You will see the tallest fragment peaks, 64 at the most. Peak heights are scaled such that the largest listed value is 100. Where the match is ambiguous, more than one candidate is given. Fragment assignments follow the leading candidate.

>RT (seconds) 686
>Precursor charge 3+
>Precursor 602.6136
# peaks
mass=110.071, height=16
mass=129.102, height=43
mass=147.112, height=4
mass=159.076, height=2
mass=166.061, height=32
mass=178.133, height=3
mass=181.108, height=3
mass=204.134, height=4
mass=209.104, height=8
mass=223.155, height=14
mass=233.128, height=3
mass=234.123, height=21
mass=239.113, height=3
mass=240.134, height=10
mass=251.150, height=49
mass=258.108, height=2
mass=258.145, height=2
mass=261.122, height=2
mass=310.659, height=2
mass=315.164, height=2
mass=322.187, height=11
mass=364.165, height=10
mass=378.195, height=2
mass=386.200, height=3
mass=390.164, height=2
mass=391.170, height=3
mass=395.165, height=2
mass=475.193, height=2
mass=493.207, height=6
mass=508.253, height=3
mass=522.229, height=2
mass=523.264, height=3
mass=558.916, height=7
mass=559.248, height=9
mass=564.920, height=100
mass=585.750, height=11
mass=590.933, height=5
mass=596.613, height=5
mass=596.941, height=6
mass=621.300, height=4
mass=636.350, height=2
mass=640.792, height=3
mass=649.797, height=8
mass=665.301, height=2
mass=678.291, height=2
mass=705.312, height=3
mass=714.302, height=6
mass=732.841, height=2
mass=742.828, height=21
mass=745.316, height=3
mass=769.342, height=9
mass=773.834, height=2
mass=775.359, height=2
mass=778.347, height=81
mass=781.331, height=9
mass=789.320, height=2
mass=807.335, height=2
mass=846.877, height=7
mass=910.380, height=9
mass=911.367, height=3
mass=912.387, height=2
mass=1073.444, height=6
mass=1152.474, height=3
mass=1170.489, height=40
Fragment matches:
147.112 y1 +K
204.134 y2 +G
364.165 y3 +C[Carbamidomethyl]
493.207 y4 +E
621.300 y5 +K
781.331 y6 +C[Carbamidomethyl]
391.170 y6++
910.380 y7 +E
1073.444 y8 +Y
1170.489 y9 +P
585.750 y9++
649.797 y10++ +K
742.828 y12++ +GE
778.347 y13++ +A
846.877 y14++ +H
564.920 y14+++
251.150 b2 +IH
322.187 b3 +A
508.253 b5 +GE
636.350 b6 +K
129.102 y1-H2O
475.193 y4-H2O
1152.474 y9-H2O
640.792 y10-H2O++
705.312 y11-H2O++
769.342 y13-H2O++
223.155 a2
596.613 precursor-H2O+++
596.941 precursor-NH3+++
181.108 int(HA-CO)
209.104 int(HA)
233.128 int(PY-CO)
240.134 int(EK-H2O)
258.108 int(AGE)
258.145 int(EK)
261.122 int(PY)
315.164 int(GEK)
390.164 int(PYE)
395.165 int(HAGE)
678.291 int(PYEC[Carbamidomethyl]K)
807.335 int(PYEC[Carbamidomethyl]KE)
110.071 H immonium
ID: IHAGEKPYEC[Carbamidomethyl]KEC[Carbamidomethyl]GK [0.99]
Modified residues: carbamidomethylation on C10 and carbamidomethylation on C13 | Calculated mass: 1804.8236 Da | Error: -2.6 ppm | Matched intensity: 82% | Backbone bonds with an ion: 13 of 14 | Observed mass: 1804.819 Da

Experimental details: Conditions of this sample: run type: standard. Ion dissociation was performed by HCD. Sample: chemically synthesised peptides.